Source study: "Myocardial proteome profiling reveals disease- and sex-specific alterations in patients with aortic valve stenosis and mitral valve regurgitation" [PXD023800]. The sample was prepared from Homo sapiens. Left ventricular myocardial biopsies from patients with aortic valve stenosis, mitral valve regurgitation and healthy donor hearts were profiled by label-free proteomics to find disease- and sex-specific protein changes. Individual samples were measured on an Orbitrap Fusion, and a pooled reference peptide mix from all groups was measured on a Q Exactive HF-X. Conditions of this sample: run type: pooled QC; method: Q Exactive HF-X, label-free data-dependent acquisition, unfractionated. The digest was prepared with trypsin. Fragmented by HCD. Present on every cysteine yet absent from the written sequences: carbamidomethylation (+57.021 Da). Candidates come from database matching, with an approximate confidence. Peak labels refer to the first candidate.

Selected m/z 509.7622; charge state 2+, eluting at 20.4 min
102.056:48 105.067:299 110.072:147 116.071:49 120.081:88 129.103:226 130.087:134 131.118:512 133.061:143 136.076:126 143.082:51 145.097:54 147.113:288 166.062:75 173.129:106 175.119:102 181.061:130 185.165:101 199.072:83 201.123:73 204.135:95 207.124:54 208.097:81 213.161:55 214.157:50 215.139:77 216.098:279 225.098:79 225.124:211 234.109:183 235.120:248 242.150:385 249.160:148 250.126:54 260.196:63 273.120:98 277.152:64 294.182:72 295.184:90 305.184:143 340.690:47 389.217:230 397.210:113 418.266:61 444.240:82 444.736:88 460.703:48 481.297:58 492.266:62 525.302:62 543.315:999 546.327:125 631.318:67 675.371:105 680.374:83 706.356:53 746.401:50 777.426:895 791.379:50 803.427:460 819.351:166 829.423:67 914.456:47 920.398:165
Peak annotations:
imm(E)	102.056
y1-H2O	129.103
y1-NH3	130.087
y1	147.113
b2-NH3	199.072
y2	204.135
b2	216.098
internal GAL	242.150
b3	273.120
y3	305.184
y4	418.266
y6	546.327
y7	675.371
y8	746.401
y9	803.427
y10-NH3	914.456
Best match: SQGAEGALTGK
Match confidence: near certain
Elemental formula: C41H71N13O17
Backbone bonds with an ion: 8 of 10
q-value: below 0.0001
Protein: Nuclease EXOG, mitochondrial (EXOG, Q9Y2C4)
Taxon: Homo sapiens
Order not shown by the fragments: S1-Q2, G6-A7